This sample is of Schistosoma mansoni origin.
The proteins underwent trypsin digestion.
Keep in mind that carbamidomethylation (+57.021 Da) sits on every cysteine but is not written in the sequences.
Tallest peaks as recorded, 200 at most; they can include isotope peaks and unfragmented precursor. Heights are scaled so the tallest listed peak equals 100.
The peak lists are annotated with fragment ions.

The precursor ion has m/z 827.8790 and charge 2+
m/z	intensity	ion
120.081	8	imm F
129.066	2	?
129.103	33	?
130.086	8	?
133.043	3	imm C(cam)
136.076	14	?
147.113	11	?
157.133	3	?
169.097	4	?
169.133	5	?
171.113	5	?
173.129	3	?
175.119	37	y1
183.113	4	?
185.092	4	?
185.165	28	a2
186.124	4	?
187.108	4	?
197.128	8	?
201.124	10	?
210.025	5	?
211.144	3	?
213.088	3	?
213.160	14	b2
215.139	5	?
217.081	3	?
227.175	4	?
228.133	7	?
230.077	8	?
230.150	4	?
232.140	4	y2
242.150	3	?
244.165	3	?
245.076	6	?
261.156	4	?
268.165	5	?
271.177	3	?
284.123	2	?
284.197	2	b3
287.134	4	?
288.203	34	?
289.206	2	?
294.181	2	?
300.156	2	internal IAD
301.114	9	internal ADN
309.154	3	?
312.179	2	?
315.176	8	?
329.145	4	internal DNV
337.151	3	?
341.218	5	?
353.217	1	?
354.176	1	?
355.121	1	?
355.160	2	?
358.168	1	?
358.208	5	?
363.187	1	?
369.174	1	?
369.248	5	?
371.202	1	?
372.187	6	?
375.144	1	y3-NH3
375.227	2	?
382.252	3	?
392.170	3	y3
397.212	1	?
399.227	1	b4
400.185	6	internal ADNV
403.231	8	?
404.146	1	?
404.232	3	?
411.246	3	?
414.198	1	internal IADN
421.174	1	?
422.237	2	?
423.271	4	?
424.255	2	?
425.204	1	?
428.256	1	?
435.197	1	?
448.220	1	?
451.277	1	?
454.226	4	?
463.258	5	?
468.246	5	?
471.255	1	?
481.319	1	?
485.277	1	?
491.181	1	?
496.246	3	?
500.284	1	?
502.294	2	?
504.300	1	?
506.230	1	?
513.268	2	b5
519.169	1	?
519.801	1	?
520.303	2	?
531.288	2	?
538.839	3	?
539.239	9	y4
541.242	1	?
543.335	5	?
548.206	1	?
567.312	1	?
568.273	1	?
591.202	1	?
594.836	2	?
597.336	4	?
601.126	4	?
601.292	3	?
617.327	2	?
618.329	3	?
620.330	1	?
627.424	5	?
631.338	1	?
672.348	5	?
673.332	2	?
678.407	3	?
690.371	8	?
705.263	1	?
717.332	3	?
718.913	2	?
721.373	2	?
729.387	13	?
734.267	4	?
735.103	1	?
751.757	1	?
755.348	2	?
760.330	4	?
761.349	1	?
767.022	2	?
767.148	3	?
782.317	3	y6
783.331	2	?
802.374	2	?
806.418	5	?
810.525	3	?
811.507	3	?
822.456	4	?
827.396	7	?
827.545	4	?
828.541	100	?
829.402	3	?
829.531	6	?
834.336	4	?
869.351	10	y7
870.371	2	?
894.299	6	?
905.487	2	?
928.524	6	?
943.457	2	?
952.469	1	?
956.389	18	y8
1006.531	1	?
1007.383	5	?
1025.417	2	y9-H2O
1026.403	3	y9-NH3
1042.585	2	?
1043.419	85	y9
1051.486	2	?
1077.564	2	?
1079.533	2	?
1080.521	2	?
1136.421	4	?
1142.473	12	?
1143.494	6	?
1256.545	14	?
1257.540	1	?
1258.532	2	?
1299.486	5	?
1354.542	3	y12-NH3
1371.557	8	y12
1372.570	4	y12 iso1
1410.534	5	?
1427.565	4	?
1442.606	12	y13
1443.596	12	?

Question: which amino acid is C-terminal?
Arginine (R)

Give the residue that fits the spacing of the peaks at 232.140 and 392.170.
Here the gap is 160.030, a match for cysteine (C) with carbamidomethylation with its residue mass of 160.031.

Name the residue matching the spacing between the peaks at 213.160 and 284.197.
The match is alanine (A): gap 71.037, residue mass 71.037.

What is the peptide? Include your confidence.
VIADNVSSSNEFCGR
Confidence in the match: very strong, 99%

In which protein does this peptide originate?
Glycerol-3-phosphate dehydrogenase [NAD(+)] (A0A3Q0KSF8), residues 19 to 33 (other genes whose proteins hold it: 1).

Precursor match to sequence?
The mass error is +1.1 ppm, as the calculated m/z is 827.8781.